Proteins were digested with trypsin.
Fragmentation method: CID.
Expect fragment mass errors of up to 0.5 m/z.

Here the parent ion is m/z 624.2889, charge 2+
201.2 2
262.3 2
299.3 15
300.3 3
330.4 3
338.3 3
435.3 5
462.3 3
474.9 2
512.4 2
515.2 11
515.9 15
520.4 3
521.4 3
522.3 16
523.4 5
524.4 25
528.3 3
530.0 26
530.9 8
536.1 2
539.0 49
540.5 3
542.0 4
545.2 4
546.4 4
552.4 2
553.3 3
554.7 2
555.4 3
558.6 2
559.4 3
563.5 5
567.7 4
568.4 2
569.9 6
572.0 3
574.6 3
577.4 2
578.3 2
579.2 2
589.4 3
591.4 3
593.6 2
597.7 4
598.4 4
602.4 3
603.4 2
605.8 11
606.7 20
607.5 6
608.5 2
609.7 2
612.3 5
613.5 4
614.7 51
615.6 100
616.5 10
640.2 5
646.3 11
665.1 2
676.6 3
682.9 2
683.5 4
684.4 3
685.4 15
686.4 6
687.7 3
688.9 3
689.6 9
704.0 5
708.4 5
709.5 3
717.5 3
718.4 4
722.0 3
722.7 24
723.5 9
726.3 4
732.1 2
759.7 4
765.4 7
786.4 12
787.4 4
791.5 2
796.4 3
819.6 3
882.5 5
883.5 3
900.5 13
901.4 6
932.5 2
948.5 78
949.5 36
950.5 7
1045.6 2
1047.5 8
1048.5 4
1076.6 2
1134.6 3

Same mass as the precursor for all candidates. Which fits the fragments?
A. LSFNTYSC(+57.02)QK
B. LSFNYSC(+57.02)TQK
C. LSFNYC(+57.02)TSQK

A = LSFNTYSC(+57.02)QK. b and y ions with a match: 13 for A, 9 for B and 8 for C.

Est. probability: 0.99
Marked peaks:
201.2: b2
435.3: y3
462.3: b4
522.3: y4
523.4: y4+i
524.4: y8^2
615.6: p-18^2
685.4: y5
686.4: y5+i
708.4: b6-18
709.5: b6-18+i
726.3: b6
786.4: y6
787.4: y6+i
796.4: b7-17
882.5: y7-18
900.5: y7
901.4: y7+i
1047.5: y8
1048.5: y8+i
1134.6: y9